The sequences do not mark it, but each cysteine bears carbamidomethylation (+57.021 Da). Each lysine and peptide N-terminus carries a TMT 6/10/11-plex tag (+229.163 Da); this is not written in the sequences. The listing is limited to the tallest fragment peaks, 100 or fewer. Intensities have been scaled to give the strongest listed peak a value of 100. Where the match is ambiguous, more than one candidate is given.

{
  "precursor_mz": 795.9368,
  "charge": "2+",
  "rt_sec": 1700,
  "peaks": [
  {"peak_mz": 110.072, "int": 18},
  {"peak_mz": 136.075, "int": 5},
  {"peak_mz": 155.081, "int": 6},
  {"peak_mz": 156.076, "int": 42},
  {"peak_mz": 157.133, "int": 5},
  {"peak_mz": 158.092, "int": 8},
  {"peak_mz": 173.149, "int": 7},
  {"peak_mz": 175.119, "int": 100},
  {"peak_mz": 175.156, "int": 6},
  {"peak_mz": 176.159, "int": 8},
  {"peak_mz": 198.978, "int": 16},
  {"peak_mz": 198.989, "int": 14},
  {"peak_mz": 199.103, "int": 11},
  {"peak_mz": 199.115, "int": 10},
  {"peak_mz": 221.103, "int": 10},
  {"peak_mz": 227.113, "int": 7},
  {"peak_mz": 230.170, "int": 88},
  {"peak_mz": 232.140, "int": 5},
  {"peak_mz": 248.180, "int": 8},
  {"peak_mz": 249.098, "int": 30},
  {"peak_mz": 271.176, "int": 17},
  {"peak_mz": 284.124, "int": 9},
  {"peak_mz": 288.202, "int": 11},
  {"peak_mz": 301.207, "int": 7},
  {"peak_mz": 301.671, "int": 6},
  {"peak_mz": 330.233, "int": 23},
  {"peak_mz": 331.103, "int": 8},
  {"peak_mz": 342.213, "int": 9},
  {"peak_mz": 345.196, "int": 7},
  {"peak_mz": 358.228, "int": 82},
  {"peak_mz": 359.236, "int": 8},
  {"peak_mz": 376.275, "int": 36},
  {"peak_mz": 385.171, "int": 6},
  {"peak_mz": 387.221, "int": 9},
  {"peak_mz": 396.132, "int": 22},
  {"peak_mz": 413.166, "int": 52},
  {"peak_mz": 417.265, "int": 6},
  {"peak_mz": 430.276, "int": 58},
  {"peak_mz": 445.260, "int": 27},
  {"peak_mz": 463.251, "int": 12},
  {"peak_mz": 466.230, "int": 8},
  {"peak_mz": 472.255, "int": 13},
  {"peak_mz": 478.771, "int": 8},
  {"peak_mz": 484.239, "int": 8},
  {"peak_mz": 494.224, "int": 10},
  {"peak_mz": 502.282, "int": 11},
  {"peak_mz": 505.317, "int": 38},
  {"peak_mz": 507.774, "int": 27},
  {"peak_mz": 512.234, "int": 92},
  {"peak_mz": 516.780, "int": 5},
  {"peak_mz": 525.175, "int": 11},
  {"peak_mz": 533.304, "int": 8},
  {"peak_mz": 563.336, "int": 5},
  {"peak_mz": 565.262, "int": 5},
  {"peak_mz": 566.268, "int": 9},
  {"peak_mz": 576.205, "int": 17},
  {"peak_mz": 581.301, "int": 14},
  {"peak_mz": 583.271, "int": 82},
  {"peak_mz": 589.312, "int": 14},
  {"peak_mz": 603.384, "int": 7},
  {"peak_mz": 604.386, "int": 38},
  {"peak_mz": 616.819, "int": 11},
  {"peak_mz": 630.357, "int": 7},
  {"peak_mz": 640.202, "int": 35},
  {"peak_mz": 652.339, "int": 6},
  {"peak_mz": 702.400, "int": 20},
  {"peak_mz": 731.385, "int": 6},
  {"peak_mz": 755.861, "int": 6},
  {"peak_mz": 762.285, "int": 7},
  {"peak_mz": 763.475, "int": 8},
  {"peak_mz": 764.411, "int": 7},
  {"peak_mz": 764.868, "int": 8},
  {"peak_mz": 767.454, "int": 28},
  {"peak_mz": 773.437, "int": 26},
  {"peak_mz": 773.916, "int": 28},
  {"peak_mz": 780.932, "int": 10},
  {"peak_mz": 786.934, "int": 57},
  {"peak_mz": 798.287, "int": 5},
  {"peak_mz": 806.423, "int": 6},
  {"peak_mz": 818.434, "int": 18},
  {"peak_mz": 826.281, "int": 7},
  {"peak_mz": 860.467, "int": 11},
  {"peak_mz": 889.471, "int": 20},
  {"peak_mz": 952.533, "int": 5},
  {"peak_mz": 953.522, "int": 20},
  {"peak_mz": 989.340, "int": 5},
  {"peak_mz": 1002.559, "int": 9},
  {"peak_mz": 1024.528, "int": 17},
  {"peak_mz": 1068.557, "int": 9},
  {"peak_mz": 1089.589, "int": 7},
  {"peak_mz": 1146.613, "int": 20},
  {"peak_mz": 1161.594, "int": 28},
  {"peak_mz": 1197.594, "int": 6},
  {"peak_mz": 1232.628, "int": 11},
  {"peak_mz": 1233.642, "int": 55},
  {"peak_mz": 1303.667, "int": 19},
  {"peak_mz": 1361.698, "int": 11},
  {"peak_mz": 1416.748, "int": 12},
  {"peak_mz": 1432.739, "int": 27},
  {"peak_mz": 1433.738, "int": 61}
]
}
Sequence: QSGSLASTAEAAIR
Match confidence: 99%
Modified residues: only the fixed ones; Chemical formula: C63[13C]4H116N19[15N]O24; Calculated mass: 1589.8576 Da; Precursor mass error: +0.9 ppm; Matched intensity: 41%; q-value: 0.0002; Observed mass: 1589.859 Da
Peak identities:
- 175.119: y1
- 288.202: y2
- 359.236: y3
- 430.276: y4
- 630.357: y6
- 818.434: y8
- 889.471: y9
- 1002.559: y10
- 1089.589: y11
- 1146.613: y12
- 1233.642: y13
- 358.228: b1
- 445.260: b2
- 502.282: b3
- 589.312: b4
- 702.400: b5
- 773.437: b6
- 860.467: b7
- 1161.594: b10
- 1232.628: b11
- 1303.667: b12
- 1416.748: b13
- 158.092: y1-NH3
- 271.176: y2-NH3
- 342.213: y3-NH3
- 330.233: a1
- 417.265: a2
- 786.934: prec-H2O++
- 230.170: cleaved tag

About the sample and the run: Sampled organism(s): Oceanidesulfovibrio marinus. Sample conditions: run type: fraction series; strain: CS1; material: cells. Digestion enzyme: trypsin. These are HCD spectra acquired on Q Exactive Plus.